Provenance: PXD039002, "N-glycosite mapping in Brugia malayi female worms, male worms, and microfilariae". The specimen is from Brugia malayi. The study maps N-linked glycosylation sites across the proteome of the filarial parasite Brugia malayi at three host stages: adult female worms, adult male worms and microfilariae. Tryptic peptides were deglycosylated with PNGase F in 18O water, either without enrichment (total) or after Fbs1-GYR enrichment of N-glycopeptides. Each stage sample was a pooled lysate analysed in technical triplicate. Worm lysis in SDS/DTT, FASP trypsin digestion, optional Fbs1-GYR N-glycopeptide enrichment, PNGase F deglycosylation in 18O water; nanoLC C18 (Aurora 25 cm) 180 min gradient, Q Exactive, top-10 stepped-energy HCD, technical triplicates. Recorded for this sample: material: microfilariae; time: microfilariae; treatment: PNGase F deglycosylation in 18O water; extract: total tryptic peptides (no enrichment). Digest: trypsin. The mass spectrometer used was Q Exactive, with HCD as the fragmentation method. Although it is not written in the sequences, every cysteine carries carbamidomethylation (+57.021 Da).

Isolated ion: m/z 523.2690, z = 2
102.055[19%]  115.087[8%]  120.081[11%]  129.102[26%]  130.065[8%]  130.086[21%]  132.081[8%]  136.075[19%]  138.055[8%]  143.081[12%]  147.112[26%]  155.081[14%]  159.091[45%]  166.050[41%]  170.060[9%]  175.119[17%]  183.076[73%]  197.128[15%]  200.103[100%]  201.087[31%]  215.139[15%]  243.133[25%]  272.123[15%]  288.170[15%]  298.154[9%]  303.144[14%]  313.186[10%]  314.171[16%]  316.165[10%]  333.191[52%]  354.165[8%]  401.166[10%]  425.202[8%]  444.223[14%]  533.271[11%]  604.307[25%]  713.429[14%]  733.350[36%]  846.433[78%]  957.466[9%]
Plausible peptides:
* AQIEAAEWK (confidence 99%)
Modified residues: none
Theoretical neutral mass: 1044.5240 Da
Mass error: -0.5 ppm
Cleavages seen: 6 of 8
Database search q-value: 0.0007
Measured neutral mass: 1044.523 Da
Order not shown by the fragments: A1-Q2, A6-E7
Fragment annotation:
102.055[19%] [immonium E]  115.087[8%] [int. AA-CO]  120.081[11%] [?]  129.102[26%] [y1-H2O]  130.065[8%] [?]  130.086[21%] [y1-NH3]  132.081[8%] [?]  136.075[19%] [?]  138.055[8%] [?]  143.081[12%] [int. AA]  147.112[26%] [y1]  155.081[14%] [?]  159.091[45%] [immonium W]  166.050[41%] [?]  170.060[9%] [?]  175.119[17%] [?]  183.076[73%] [b2-NH3]  197.128[15%] [?]  200.103[100%] [b2]  201.087[31%] [int. EA]  215.139[15%] [int. IE-CO]  243.133[25%] [int. IE]  272.123[15%] [int. EAA]  288.170[15%] [?]  298.154[9%] [?]  303.144[14%] [?]  313.186[10%] [b3]  314.171[16%] [int. IEA]  316.165[10%] [y2-NH3]  333.191[52%] [y2]  354.165[8%] [?]  401.166[10%] [int. EAAE]  425.202[8%] [b4-NH3]  444.223[14%] [y3-H2O]  533.271[11%] [y4]  604.307[25%] [y5]  713.429[14%] [?]  733.350[36%] [y6]  846.433[78%] [y7]  957.466[9%] [y8-NH3]